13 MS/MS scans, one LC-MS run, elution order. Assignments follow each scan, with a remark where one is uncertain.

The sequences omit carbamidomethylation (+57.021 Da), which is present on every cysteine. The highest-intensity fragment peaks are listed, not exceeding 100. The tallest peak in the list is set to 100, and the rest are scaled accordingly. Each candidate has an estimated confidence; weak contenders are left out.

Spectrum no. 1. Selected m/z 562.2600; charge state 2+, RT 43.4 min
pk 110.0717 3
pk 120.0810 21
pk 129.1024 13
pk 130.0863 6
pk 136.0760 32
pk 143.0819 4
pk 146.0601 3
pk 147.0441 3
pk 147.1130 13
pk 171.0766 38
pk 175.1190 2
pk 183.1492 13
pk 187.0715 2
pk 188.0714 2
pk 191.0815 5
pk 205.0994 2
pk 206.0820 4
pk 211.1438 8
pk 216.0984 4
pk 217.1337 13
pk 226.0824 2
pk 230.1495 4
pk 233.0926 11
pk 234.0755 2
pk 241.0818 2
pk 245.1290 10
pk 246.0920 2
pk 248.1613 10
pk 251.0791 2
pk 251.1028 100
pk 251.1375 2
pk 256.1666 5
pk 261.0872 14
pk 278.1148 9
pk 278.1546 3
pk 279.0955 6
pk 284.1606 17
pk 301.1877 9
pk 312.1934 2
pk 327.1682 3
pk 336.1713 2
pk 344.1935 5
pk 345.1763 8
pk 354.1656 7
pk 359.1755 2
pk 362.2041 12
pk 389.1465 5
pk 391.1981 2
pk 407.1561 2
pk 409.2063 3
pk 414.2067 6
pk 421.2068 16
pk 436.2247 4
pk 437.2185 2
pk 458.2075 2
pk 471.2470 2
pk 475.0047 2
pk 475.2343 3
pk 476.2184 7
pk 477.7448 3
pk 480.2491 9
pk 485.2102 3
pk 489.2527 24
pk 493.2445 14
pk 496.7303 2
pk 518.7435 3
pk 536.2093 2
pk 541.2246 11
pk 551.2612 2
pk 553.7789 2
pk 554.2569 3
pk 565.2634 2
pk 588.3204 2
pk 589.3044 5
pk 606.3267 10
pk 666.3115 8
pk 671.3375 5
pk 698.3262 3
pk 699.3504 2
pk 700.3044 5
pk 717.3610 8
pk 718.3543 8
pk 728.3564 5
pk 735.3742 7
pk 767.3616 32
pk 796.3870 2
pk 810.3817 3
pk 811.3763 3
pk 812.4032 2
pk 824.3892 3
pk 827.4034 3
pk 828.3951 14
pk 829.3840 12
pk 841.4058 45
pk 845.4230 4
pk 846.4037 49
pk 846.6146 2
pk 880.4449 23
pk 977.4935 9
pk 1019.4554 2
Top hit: DYQE[-18.0106]LMNTK
Reliability: 75%
Competing matches: D[-18.0106]YQELMNTK, 10%
Protein match: Keratin, type II cytoskeletal 1 (KRT1, P04264)
Measured neutral mass: 1122.505 Da
Marked peaks (best match): 147.11 y1, 248.16 y2, 362.20 y3, 493.24 y4, 606.33 y5, 717.36 y6, 845.42 y7, 279.10 b2, 407.16 b3, 129.10 y1-H2O, 130.09 y1-NH3, 230.15 y2-H2O, 344.19 y3-H2O, 345.18 y3-NH3, 475.23 y4-H2O, 476.22 y4-NH3, 588.32 y5-H2O, 589.30 y5-NH3, 699.35 y6-H2O, 827.40 y7-H2O, 828.40 y7-NH3, 414.21 y7-H2O 2+, 261.09 b2-H2O, 389.15 b3-H2O, 251.10 a2, 359.18 internal LMN, 136.08 Imm-Y

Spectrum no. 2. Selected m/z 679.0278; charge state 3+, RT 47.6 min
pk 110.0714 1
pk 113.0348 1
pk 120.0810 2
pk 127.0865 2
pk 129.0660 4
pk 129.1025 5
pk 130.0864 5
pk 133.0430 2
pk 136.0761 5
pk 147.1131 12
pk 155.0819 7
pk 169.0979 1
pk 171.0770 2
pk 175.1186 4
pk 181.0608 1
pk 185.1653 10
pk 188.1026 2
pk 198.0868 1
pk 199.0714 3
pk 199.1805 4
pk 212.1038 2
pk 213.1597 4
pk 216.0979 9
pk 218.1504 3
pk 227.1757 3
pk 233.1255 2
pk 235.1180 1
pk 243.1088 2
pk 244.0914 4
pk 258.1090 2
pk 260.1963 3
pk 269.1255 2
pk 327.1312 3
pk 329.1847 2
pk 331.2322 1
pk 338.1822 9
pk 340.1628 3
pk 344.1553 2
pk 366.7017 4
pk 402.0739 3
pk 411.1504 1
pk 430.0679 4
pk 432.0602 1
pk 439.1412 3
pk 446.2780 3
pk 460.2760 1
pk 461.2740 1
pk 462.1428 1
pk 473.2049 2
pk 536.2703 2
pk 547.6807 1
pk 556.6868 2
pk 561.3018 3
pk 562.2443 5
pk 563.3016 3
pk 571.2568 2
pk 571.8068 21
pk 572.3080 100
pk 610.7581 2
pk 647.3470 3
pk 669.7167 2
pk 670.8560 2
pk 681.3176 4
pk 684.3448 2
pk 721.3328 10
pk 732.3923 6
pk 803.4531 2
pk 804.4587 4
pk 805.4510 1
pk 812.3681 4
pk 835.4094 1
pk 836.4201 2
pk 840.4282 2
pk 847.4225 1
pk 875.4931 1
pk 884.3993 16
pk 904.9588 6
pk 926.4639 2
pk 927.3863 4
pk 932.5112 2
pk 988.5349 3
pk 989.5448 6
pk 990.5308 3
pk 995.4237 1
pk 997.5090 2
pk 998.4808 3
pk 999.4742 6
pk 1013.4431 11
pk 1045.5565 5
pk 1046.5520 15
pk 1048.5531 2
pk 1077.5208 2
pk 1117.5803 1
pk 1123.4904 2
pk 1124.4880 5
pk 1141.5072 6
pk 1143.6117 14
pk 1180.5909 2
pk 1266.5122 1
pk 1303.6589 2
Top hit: LLEAQIATGGVIDPVHSHR with a sodium ion in place of a proton (+21.982 Da) (unlocalised)
Reliability: 40%
Competing matches: nothing close
Measured neutral mass: 2034.062 Da
Marked peaks: 175.12 y1, 536.27 y4, 732.39 y6, 366.70 y6 2+, 684.34 y13 2+, 840.43 y16 2+, 904.96 y17 2+, 227.18 b2, 199.18 a2, 110.07 Imm-H

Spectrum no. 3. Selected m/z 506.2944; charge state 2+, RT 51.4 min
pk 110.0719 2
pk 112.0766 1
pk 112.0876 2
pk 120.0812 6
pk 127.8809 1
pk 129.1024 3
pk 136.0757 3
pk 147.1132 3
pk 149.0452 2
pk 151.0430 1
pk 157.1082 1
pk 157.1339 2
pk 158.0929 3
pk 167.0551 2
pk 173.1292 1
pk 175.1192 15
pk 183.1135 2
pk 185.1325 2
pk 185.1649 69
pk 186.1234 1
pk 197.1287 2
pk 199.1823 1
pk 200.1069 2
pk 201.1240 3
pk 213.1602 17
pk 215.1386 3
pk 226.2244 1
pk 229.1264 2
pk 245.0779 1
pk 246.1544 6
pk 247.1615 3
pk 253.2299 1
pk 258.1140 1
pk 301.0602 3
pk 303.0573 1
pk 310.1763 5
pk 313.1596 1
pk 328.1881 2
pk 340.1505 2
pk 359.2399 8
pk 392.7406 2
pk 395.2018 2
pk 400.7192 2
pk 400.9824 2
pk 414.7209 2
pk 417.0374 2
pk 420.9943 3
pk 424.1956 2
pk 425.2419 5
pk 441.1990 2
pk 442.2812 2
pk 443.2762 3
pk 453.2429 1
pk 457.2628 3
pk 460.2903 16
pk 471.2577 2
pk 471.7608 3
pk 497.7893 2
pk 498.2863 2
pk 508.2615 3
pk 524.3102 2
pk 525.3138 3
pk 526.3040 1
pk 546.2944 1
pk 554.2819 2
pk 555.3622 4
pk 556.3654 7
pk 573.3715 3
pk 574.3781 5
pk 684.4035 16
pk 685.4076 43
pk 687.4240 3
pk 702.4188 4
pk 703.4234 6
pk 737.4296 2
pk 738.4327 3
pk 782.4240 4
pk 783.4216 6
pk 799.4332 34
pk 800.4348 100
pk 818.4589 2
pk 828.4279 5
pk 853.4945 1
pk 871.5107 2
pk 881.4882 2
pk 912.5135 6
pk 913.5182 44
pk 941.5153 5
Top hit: VLDE[-18.0106]LTLAR
Reliability: 65%
Competing matches: VLD[-18.0106]ELTLAR, 25%
Measured neutral mass: 1010.574 Da
Marked peaks (best match): 175.12 y1, 246.15 y2, 359.24 y3, 460.29 y4, 573.37 y5, 684.40 y6, 799.43 y7, 912.51 y8, 213.16 b2, 328.19 b3, 157.11 y1-H2O, 158.09 y1-NH3, 229.13 y2-NH3, 442.28 y4-H2O, 555.36 y5-H2O, 310.18 b3-H2O, 185.16 a2, 340.15 internal LDE[-18.0106], 441.20 internal DE[-18.0106]LT, 112.09 Imm-R-NH3

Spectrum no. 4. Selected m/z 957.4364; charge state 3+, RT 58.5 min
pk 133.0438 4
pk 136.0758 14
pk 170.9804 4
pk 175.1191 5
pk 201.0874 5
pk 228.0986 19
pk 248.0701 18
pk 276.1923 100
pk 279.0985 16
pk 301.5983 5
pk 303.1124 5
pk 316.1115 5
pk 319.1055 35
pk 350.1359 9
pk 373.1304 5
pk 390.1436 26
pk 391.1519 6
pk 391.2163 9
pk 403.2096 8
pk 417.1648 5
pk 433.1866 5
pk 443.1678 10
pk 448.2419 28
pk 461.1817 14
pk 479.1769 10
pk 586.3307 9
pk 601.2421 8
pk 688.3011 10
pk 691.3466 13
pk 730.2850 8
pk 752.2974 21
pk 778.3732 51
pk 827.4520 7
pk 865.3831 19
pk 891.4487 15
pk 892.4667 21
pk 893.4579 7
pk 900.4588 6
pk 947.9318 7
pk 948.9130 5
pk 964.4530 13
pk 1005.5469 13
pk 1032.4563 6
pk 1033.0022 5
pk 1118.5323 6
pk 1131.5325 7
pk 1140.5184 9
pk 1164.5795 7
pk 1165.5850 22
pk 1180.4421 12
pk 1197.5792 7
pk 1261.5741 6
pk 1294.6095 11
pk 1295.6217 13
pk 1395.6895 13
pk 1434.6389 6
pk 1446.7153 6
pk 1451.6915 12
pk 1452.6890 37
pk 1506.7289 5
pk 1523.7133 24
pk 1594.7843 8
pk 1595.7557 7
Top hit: YDAELSQMQTHISDTSVVLSM[+15.9949]DNNR
Reliability: 90%
Competing matches: nothing close
Error: +0.5 ppm
Intensity explained: 16%
Bond coverage: 8 of 24
Measured neutral mass: 2869.287 Da
Marked peaks: 175.12 y1, 403.21 y3, 752.30 y6, 865.38 y7, 964.45 y8, 279.10 b2, 350.14 b3, 479.18 b4, 688.30 y6-CH4SO, 900.46 y8-CH4SO, 136.08 Imm-Y

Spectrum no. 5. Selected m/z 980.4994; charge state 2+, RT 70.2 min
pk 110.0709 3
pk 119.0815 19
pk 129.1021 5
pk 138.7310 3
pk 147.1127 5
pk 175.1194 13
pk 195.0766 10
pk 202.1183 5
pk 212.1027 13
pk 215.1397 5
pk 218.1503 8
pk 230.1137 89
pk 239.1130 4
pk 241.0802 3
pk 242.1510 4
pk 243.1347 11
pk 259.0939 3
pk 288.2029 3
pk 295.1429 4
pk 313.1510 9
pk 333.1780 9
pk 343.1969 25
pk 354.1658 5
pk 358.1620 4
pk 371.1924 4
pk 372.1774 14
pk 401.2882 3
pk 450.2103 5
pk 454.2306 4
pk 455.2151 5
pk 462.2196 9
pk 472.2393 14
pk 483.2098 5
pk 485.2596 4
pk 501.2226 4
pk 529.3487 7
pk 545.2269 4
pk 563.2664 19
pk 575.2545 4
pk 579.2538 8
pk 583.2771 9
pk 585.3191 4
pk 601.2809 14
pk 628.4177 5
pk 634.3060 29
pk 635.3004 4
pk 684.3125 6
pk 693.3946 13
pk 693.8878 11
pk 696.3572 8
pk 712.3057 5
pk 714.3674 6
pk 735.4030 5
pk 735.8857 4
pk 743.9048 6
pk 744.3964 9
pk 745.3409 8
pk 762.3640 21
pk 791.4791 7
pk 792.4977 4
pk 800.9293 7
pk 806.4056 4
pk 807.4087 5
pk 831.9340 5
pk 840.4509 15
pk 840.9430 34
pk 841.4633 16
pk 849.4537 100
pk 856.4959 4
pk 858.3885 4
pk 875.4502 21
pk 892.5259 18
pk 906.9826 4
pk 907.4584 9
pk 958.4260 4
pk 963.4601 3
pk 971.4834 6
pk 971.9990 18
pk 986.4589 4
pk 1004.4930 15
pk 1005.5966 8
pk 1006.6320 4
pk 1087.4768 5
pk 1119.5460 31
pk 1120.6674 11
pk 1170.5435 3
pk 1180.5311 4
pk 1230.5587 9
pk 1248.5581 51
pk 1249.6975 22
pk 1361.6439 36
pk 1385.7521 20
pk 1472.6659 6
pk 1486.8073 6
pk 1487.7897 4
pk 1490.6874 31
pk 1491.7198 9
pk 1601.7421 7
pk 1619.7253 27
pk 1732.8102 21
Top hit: FDPNTHENLTYVQLLR
Reliability: 99%
Competing matches: nothing close
Error: -0.4 ppm
Intensity explained: 27%
Bond coverage: 12 of 15
Protein match: Epiplakin (EPPK1, P58107)
Measured neutral mass: 1958.984 Da
Marked peaks: 175.12 y1, 288.20 y2, 401.29 y3, 529.35 y4, 628.42 y5, 791.48 y6, 892.53 y7, 1385.75 y11, 1486.81 y12, 743.90 y12 2+, 800.93 y13 2+, 849.45 y14 2+, 575.25 b5, 712.31 b6, 735.40 y12-NH3 2+, 840.45 y14-H2O 2+, 840.94 y14-NH3 2+, 684.31 a6, 971.48 parent-H2O 2+, 972.00 parent-NH3 2+, 295.14 internal PNT-H2O, 313.15 internal PNT, 450.21 internal PNTH, 579.25 internal PNTHE, 110.07 Imm-H

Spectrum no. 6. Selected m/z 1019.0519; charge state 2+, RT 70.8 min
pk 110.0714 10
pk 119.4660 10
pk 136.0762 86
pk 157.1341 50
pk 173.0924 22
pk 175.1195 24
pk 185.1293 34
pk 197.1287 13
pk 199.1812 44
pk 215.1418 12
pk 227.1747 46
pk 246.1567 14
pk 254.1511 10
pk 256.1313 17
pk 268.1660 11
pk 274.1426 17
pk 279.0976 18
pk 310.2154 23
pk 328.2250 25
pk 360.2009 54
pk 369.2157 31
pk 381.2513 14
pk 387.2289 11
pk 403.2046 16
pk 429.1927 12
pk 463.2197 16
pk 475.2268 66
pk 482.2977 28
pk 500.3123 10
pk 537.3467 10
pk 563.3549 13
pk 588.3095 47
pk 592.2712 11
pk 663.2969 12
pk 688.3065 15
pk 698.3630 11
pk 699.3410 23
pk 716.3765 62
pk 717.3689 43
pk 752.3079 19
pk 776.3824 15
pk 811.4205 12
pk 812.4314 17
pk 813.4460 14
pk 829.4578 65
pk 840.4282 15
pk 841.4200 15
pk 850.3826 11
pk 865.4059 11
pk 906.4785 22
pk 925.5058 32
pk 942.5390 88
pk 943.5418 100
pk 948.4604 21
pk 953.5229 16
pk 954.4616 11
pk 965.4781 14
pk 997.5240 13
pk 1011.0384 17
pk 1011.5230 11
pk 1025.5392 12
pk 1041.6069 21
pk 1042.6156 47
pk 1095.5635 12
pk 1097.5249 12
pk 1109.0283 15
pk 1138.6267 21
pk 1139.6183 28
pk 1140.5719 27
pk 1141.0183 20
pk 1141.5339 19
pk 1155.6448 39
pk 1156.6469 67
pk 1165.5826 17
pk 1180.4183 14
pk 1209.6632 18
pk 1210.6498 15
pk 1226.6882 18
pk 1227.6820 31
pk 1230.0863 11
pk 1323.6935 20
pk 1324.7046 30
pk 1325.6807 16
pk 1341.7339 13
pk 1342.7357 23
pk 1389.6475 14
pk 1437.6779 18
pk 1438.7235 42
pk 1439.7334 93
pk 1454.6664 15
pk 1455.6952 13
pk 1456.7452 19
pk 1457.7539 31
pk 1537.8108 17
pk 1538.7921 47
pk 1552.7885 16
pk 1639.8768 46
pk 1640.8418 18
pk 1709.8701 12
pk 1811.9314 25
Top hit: ILTATVDN[-17.0265]ANVLLQIDNAR
Reliability: 70%
Competing matches: nothing close
Measured neutral mass: 2036.089 Da
Marked peaks: 175.12 y1, 246.16 y2, 360.20 y3, 475.23 y4, 588.31 y5, 716.38 y6, 829.46 y7, 942.54 y8, 1041.61 y9, 1155.64 y10, 1226.69 y11, 1323.69 y12, 1438.72 y13, 1537.81 y14, 1709.87 y16, 227.17 b2, 328.23 b3, 500.31 b5, 811.42 b8, 1095.56 b11, 698.36 y6-H2O, 699.34 y6-NH3, 812.43 y7-NH3, 925.51 y8-NH3, 1138.63 y10-NH3, 1209.66 y11-NH3, 953.52 y18-H2O 2+, 310.22 b3-H2O, 381.25 b4-H2O, 482.30 b5-H2O, 199.18 a2, 256.13 internal TAT-H2O, 274.14 internal TAT, 943.54 y8 13C, 1324.70 y12 13C

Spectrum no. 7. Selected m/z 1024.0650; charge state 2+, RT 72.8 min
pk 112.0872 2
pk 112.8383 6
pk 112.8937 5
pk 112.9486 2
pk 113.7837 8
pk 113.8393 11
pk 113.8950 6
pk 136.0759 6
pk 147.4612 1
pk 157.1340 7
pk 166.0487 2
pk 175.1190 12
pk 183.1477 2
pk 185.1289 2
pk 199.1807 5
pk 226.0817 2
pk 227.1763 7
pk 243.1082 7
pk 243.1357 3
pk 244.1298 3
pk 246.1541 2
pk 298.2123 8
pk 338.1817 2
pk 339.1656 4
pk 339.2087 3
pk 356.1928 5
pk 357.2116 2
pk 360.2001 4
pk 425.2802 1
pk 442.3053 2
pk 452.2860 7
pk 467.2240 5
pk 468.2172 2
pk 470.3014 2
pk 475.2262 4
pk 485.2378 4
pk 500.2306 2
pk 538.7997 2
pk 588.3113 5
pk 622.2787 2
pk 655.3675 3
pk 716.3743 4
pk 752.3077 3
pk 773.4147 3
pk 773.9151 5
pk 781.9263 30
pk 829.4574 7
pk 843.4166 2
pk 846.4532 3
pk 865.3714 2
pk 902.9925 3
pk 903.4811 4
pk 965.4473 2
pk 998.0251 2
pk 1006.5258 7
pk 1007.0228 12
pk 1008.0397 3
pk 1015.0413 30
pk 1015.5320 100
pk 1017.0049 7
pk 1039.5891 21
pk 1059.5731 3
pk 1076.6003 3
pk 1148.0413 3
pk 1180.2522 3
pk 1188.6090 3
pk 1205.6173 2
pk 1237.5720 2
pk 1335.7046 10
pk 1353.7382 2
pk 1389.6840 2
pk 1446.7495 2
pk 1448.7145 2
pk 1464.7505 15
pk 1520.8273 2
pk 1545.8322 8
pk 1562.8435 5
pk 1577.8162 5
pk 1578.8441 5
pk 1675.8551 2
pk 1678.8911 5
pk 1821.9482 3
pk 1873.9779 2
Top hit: IIAATIEN[-17.0265]AQPILQIDNAR
Reliability: 55%
Competing matches: IIAATIENAQ[-17.0265]PILQIDNAR, 20%
Measured neutral mass: 2046.115 Da
Marked peaks (best match): 175.12 y1, 246.15 y2, 360.20 y3, 475.23 y4, 588.31 y5, 716.37 y6, 829.46 y7, 1039.59 y9, 1335.70 y12, 1464.75 y13, 1577.82 y14, 1678.89 y15, 227.18 b2, 298.21 b3, 470.30 b5, 1446.75 y13-H2O, 452.29 b5-H2O, 199.18 a2, 442.31 a5, 157.13 internal IA-CO, 185.13 internal IA, 243.14 internal IE, 244.13 internal AAT, 357.21 internal IAAT, 112.09 Imm-R-NH3

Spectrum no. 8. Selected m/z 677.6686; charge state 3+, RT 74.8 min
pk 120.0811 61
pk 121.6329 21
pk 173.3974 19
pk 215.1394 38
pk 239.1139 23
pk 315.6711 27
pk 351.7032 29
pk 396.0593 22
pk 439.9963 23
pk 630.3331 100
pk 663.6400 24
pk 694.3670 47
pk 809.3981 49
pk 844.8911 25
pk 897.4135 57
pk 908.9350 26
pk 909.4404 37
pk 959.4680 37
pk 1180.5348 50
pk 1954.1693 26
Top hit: LTQAQIFDYGEIPNFPR plus a sodium ion in place of a proton (+21.982 Da), site not determined
Reliability: 40%
Competing matches: nothing close
Measured neutral mass: 2029.984 Da
Marked peaks: 630.33 y5, 315.67 y5 2+, 809.40 y13 2+, 844.89 y14 2+, 908.94 y15 2+, 959.47 y16 2+, 215.14 b2, 120.08 Imm-F, 909.44 y15 2+ 13C

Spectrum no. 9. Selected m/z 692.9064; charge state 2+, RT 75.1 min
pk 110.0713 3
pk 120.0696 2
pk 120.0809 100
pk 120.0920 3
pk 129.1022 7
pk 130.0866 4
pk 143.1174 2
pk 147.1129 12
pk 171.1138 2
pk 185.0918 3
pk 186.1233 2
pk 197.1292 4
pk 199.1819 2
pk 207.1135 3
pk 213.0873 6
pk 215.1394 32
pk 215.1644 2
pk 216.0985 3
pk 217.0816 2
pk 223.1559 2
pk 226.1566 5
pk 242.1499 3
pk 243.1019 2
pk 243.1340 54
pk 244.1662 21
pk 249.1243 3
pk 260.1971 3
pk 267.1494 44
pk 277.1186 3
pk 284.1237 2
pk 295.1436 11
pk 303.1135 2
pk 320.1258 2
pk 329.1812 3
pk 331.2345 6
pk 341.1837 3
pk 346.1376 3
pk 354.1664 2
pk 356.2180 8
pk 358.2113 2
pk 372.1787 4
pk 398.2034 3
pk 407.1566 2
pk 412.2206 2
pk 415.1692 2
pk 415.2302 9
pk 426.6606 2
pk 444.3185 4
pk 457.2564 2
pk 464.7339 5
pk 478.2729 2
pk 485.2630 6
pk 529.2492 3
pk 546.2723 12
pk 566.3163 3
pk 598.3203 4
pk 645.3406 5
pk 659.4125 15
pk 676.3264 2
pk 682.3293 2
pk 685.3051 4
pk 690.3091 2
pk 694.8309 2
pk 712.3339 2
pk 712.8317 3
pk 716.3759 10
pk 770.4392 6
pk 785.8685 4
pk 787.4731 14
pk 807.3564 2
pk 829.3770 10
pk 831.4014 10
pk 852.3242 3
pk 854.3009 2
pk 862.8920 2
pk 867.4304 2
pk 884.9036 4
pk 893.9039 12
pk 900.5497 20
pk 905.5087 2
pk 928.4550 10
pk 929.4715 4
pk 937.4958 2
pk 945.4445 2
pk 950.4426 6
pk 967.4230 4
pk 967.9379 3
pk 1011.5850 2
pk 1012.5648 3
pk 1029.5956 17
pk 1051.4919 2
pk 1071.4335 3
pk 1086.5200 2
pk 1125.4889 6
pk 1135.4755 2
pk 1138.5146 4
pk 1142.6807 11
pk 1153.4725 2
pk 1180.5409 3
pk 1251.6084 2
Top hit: LEIELQSQLALK
Reliability: 99%
Competing matches: nothing close
Error: +0.7 ppm
Intensity explained: 35%
Bond coverage: 9 of 11
Protein match: Keratin, type I cytoskeletal 10 (KRT10, P13645)
Measured neutral mass: 1383.798 Da
Marked peaks: 147.11 y1, 260.20 y2, 331.23 y3, 444.32 y4, 659.41 y6, 787.47 y7, 900.55 y8, 1029.60 y9, 1142.68 y10, 243.13 b2, 356.22 b3, 485.26 b4, 129.10 y1-H2O, 130.09 y1-NH3, 770.44 y7-NH3, 1011.59 y9-H2O, 1012.56 y9-NH3, 215.14 a2, 329.18 internal LQS, 354.17 internal EIE-H2O, 372.18 internal EIE

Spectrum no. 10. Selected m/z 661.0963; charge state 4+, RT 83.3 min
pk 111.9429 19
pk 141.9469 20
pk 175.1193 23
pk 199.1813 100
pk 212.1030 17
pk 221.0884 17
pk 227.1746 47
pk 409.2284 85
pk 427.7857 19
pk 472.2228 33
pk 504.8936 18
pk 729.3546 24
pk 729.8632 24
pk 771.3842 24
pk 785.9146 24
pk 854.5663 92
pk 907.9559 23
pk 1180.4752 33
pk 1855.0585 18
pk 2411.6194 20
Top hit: LISPESTVMLLEAQAATGGIIDPHR with a sodium ion in place of a proton (+21.982 Da); the site is not settled
Reliability: 40%
Competing matches: nothing close
Measured neutral mass: 2640.356 Da
Marked peaks: 175.12 y1, 409.23 y3, 729.35 y14 2+, 907.96 y17 2+, 227.17 b2, 199.18 a2

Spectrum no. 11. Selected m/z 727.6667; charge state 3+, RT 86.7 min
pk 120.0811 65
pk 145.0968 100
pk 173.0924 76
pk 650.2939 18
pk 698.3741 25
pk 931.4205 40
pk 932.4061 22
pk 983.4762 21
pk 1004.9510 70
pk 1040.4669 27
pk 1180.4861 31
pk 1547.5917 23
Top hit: TAFDEAIAELDTLNEESYK with a sodium ion in place of a proton (+21.982 Da); the site is not settled
Reliability: 40%
Competing matches: nothing close
Measured neutral mass: 2179.978 Da
Marked peaks: 983.48 y8, 931.42 y16 2+, 1004.95 y17 2+, 1040.47 y18 2+, 173.09 b2, 145.10 a2, 120.08 Imm-F

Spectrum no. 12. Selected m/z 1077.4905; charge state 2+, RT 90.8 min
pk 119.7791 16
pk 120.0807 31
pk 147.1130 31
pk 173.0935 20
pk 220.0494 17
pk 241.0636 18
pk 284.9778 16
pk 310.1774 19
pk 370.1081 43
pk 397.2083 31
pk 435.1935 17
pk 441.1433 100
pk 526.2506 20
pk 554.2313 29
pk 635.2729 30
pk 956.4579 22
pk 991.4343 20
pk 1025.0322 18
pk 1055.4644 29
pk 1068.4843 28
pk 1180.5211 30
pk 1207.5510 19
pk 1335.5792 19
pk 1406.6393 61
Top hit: TAFDEAIAELDTLSEESYK plus a sodium ion in place of a proton (+21.982 Da), site not determined
Reliability: 90%
Competing matches: nothing close
Protein match: 14-3-3 protein zeta/delta (YWHAZ, P63104)
Measured neutral mass: 2152.966 Da
Marked peaks: 147.11 y1, 310.18 y2, 397.21 y3, 526.25 y4, 956.46 y8, 1335.58 y11, 1406.64 y12, 991.43 y17 2+, 173.09 b2, 435.19 b4, 635.27 b6, 1180.52 b11-H2O, 1068.48 parent-H2O 2+, 120.08 Imm-F

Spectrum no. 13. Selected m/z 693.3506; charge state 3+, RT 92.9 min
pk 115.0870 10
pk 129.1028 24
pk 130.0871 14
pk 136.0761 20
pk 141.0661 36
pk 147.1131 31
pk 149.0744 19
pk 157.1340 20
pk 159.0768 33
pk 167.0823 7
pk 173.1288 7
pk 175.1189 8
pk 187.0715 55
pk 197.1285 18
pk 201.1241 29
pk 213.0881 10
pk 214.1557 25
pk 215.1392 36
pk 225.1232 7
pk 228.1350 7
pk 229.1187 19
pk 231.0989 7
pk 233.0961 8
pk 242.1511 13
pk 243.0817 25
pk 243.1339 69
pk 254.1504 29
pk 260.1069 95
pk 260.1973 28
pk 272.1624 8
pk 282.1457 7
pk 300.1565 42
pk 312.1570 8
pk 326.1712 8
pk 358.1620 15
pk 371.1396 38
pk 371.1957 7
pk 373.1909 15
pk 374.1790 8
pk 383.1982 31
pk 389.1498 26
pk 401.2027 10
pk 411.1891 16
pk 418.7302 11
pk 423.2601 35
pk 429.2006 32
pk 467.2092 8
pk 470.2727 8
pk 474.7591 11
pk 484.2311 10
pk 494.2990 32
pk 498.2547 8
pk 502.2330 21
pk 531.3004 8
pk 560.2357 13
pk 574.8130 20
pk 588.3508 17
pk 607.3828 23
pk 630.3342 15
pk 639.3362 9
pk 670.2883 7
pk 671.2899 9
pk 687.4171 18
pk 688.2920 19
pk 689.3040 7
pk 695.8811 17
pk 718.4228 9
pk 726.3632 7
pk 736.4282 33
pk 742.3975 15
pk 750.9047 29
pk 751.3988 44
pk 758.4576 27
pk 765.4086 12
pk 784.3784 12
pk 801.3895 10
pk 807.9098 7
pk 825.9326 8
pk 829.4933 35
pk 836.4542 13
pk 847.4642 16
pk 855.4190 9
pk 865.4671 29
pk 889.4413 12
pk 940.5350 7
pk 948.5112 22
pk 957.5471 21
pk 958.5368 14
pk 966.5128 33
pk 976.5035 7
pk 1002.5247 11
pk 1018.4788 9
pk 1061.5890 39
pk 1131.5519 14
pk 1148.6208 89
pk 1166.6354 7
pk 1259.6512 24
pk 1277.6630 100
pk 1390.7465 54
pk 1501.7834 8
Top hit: unidentified
Measured neutral mass: 2077.030 Da

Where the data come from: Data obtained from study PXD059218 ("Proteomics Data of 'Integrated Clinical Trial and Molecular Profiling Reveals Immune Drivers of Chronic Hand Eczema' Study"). Sample species: Homo sapiens. Digest: trypsin. Tandem mass spectra were obtained on Orbitrap Exploris 480 by means of HCD fragmentation.